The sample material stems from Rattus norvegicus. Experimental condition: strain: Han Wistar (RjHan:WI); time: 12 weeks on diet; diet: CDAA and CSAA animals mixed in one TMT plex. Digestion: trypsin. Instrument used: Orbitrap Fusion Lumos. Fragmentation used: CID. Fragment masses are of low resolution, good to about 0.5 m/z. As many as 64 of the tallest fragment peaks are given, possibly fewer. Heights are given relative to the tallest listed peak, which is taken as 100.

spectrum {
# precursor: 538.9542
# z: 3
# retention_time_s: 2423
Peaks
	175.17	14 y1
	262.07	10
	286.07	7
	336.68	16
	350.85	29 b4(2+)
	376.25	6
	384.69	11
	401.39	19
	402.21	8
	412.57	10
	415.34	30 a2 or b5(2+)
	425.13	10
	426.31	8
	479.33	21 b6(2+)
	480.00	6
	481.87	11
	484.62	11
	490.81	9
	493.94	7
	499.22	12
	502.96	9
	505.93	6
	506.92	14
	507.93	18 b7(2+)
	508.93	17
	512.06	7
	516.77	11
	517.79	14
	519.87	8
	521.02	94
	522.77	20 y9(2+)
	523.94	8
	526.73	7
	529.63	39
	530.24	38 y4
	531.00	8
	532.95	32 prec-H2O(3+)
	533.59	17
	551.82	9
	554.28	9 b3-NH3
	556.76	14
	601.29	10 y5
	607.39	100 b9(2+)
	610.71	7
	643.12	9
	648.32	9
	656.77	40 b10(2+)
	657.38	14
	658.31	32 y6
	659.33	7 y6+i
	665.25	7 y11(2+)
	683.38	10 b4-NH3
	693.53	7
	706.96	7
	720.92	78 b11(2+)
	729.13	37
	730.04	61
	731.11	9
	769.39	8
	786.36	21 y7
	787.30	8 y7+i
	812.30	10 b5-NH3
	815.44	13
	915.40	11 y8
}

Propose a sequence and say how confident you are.
[TMT6plex]-GRQEEQGAQVQR (prob. 99%)

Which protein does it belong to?
Calcium-binding and coiled-coil domain-containing protein 1 (Calcoco1, Q66HR5), residues 305 to 316.

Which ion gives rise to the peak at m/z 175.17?
It is y1 at m/z 175.17: the last residue (R), charge 1+.